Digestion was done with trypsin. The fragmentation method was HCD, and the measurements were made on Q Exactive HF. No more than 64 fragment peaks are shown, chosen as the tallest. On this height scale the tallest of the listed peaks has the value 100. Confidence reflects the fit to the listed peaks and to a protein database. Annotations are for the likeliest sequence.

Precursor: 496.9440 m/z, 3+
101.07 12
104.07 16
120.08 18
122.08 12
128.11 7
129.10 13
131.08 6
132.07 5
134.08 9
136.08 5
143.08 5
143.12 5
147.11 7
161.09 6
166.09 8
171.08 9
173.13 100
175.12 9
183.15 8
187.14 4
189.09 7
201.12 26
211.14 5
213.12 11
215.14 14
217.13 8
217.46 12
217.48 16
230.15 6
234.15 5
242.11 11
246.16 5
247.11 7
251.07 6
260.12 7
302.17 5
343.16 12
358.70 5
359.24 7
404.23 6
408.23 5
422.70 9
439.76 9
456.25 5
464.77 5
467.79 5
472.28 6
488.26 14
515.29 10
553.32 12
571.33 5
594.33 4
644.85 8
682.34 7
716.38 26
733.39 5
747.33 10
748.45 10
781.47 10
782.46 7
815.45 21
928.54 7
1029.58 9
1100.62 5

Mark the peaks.
175.12 [y1], 246.16 [y2], 359.24 [y3], 553.32 [y4], 716.38 [y5], 358.70 [y5^2+], 815.45 [y6], 408.23 [y6^2+], 928.54 [y7], 464.77 [y7^2+], 1029.58 [y8], 515.29 [y8^2+], 1100.62 [y9], 594.33 [y10^2+], 644.85 [y11^2+], 201.12 [b2], 302.17 [b3], 173.13 [a2], 161.09 [int. TS-CO], 171.08 [int. TS-H2O], 187.14 [int. TI-CO], 189.09 [int. TS], 215.14 [int. TI], 242.11 [int. TSA-H2O], 260.12 [int. TSA], 136.08 [imm(Y)]

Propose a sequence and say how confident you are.
TVTSATIVYH(+57.02)LAR
Probability: 0.90

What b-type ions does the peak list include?
b2 and b3.

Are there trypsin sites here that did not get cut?
No missed sites.

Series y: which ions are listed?
y1, y2, y3, y4, y5, y6, y7, y8, y9, y10 and y11.